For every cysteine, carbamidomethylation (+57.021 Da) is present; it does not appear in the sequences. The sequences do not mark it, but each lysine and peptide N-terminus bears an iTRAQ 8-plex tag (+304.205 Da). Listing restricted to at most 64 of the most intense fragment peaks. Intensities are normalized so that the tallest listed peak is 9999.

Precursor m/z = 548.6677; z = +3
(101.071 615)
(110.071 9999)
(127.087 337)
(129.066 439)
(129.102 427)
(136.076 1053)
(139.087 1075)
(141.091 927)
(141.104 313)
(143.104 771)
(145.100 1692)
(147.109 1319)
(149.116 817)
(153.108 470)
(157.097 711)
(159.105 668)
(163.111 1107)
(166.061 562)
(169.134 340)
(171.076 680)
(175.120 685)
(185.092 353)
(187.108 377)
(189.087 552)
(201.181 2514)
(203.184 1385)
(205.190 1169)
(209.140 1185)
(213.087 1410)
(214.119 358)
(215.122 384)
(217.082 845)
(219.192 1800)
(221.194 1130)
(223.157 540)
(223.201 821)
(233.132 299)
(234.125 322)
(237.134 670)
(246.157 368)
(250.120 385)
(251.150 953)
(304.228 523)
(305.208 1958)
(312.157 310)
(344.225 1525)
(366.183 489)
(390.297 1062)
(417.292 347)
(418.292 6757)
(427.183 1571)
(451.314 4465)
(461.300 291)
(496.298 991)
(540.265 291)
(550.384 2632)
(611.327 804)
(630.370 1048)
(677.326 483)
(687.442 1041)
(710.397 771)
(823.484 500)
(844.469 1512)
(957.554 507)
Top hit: IPDVDLHVK
ID confidence: 99%
Elemental formula: C61[13C]14H126N18[15N]2O20
Mass error: -3.3 ppm
Intensity explained: 54%
Bond coverage: 6 of 8
Specificity: one end was not made by the enzyme
Ion assignments: 451.314 (y(1)), 550.384 (y(2)), 687.442 (y(3)), 344.225 (y(3) 2+), 418.292 (b(1)), 630.370 (b(3)), 844.469 (b(5)), 957.554 (b(6)), 390.297 (a(1)), 185.092 (int(PD-CO)), 209.140 (int(HV-CO)), 213.087 (int(PD)), 237.134 (int(HV)), 251.150 (int(LH)), 427.183 (int(PDVD)), 540.265 (int(PDVDL)), 677.326 (int(PDVDLH)), 110.071 (imm(H)), 305.208 (intact tag)

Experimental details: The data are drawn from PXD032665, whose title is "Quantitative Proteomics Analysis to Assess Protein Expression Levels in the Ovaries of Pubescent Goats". Source organism: Capra hircus. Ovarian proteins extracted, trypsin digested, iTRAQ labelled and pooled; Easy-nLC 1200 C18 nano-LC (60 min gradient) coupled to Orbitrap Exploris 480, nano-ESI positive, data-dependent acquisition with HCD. Experimental condition: strain: Anhui white goat; material: ovary; itraq mix: prepubertal and pubertal ovaries. The protease used was trypsin.